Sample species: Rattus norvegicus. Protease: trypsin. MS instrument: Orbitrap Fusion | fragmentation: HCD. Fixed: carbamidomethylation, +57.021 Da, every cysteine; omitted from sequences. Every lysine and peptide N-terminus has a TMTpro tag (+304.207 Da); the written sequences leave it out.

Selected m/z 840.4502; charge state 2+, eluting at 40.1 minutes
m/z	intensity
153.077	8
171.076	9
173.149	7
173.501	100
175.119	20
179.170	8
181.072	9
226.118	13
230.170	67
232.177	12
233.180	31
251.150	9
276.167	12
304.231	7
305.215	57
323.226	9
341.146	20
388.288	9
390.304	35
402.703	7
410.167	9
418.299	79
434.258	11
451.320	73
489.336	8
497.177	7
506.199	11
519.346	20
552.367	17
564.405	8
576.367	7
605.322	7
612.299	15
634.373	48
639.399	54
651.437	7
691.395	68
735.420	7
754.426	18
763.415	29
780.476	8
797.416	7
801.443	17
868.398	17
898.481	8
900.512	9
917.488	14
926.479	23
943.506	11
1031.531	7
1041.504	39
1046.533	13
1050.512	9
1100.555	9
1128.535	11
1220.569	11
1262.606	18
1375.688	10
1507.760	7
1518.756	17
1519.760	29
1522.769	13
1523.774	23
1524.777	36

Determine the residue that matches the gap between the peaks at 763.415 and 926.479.
That is a gap of 163.064, so it matches tyrosine (Y) (residue mass 163.063).

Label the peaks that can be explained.
y1 451.320, y2 552.367, y3 639.399, y4 754.426, y5 917.488, y6 1046.533, y8 1262.606, b1 418.299, b2 519.346, b3 634.373, b4 763.415, b5 926.479, b6 1041.504, b7 1128.535, a1 390.304, a4 735.420, a5 898.481, tag ion 305.215

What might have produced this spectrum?
LTDEYDSTK - 99%
Probably mixed in: ENGPVVETVK, 2+, precursor 840.49. Ions: b3 605.322, y3 651.437, y4 780.476, b5 801.443, b6 900.512